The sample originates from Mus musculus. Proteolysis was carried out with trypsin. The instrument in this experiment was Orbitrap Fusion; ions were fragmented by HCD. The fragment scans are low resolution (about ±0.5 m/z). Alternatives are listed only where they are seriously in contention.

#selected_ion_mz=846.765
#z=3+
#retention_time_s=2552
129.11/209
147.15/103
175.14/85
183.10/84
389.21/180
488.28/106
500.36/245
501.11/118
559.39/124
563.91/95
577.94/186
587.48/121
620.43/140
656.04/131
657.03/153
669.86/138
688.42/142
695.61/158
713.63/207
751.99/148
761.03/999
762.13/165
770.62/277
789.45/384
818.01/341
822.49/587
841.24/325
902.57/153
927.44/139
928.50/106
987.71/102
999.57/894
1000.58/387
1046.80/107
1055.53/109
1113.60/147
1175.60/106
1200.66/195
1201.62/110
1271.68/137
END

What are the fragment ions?
y1+ +K	147.15
y4+ +GNA	389.21
y5+ +V	488.28
y6+ +A	559.39
y7+ +E	688.42
y8+ +T	789.45
y9+ +I	902.57
y10+ +P	999.57
y10++	500.36
y11+ +N	1113.60
y12+ +S	1200.66
y13+ +A	1271.68
y20++	1046.80
y24+++	818.01
b2+ +SS	175.14
b9+	927.44
b10+ +K	1055.53
b11++ +V	577.94
b13++ +LA	669.86
b14++ +S	713.63
b15++ +N	770.62
y1-H2O+	129.11
y10+ isotope	1000.58
y12+ isotope	1201.62

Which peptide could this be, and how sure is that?
- SSSNAHVEDKVLASNPITEAVGNAK (prob. 99%)